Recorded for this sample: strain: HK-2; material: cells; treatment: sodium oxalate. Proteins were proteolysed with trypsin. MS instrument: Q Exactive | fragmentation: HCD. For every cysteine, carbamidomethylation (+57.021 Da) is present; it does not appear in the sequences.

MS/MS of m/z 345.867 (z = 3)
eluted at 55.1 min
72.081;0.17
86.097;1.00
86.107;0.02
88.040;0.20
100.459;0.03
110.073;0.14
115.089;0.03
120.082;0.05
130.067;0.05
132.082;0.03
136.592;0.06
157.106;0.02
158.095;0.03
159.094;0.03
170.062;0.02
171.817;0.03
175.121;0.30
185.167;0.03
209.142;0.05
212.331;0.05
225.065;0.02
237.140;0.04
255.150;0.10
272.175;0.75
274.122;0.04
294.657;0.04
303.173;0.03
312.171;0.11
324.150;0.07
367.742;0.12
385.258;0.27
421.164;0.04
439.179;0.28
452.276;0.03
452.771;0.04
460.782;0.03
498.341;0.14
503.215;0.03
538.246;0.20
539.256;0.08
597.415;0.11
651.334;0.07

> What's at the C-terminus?
Arginine, R.

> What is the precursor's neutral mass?
1034.579 Da, i.e. (m/z − 1.00728) × 3.

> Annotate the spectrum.
y1+ +R 175.121 | y2+ +P 272.175 | y2++ 136.592 | y3+ +L 385.258 | y4+ +I 498.341 | y5+ +V 597.415 | y6++ +H 367.742 | y7++ +W 460.782 | b3+ +DWH 439.179 | b4+ +V 538.246 | b5+ +I 651.334 | y1-NH3+ 158.095 | y2-NH3+ 255.150 | b3-H2O+ 421.164 | a1+ 88.040 | a2+ 274.122 | int HV-CO 209.142 | int HV 237.140 | int WH 324.150 | Imm-V 72.081 | Imm-L/I 86.097 | Imm-H 110.073 | Imm-W 159.094

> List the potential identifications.
* DWHVILPR	99%

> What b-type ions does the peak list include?
b3, b4 and b5.

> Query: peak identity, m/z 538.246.
At m/z 538.246: b4+, corresponding to the first 4 residues (DWHV), charge 1+.

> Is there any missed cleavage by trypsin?
Zero missed sites.